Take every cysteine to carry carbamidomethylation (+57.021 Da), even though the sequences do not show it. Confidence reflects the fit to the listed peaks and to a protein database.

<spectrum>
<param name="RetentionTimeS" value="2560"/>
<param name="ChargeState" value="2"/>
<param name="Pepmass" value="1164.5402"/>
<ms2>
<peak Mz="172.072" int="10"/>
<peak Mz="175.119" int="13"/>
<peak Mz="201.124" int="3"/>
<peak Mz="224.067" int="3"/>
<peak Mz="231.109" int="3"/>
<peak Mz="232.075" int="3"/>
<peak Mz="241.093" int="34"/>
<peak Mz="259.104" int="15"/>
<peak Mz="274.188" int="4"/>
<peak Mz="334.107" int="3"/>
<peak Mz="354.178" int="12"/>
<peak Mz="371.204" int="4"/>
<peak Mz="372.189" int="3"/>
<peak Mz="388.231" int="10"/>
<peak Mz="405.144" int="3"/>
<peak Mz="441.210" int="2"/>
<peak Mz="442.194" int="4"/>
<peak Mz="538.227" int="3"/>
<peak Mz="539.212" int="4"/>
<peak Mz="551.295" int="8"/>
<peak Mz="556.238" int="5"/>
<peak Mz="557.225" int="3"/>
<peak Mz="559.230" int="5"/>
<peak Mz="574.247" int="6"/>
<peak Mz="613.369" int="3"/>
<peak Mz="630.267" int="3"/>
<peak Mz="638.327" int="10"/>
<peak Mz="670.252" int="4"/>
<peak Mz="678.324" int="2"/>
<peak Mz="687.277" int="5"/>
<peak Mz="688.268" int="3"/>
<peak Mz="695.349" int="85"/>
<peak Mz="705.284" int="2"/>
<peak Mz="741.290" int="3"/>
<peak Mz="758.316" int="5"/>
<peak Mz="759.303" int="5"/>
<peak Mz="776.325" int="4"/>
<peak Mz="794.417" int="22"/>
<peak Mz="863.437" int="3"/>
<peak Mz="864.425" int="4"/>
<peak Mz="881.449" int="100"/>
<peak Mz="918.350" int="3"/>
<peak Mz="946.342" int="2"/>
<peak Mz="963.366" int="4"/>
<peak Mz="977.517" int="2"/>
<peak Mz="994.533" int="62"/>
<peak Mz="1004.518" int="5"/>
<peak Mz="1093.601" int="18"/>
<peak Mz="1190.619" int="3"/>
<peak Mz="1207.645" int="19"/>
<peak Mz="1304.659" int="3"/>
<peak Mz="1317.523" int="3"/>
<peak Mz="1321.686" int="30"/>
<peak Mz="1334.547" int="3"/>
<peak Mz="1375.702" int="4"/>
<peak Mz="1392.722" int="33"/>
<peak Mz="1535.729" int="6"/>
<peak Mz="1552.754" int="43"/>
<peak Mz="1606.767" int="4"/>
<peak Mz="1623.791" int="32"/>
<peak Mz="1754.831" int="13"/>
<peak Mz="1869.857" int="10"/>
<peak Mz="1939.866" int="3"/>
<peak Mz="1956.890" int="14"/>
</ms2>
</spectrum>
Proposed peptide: NGSISDMACANNVISVGSYNVR (99%)
Formula: C94H154N30O35S2; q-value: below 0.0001; Neutral mass: 2327.066 Da
Ions assigned: 172.072 b2+, 175.119 y1+, 201.124 SI internal, 231.109 a3+, 232.075 AC internal, 241.093 b3-H2O+, 259.104 b3+, 274.188 y2+, 334.107 SDM internal, 354.178 b4-H2O+, 371.204 y3-NH3+, 372.189 b4+, 388.231 y3+, 405.144 SDMA internal, 441.210 b5-H2O+, 442.194 b5-NH3+, 551.295 y4+, 556.238 b6-H2O+, 557.225 b6-NH3+, 574.247 b6+, 638.327 y5+, 678.324 y6-NH3+, 687.277 b7-H2O+, 688.268 b7-NH3+, 695.349 y6+, 705.284 b7+, 758.316 b8-H2O+, 759.303 b8-NH3+, 776.325 b8+, 794.417 y7+, 863.437 y8-H2O+, 864.425 y8-NH3+, 881.449 y8+, 918.350 b9-H2O+, 994.533 y9+, 1093.601 y10+, 1190.619 y11-NH3+, 1207.645 y11+, 1304.659 y12-NH3+, 1317.523 b13-NH3+, 1321.686 y12+, 1334.547 b13+, 1375.702 y13-NH3+, 1392.722 y13+, 1535.729 y14-NH3+, 1552.754 y14+, 1606.767 y15-NH3+, 1623.791 y15+, 1754.831 y16+, 1869.857 y17+, 1939.866 y18-NH3+, 1956.890 y18+

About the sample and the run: Origin (species): Prevotella intermedia ATCC 25611 = DSM 20706. Conditions of this sample: strain: ATCC 25611. enzyme=trypsin. The instrument used was Orbitrap Fusion Lumos.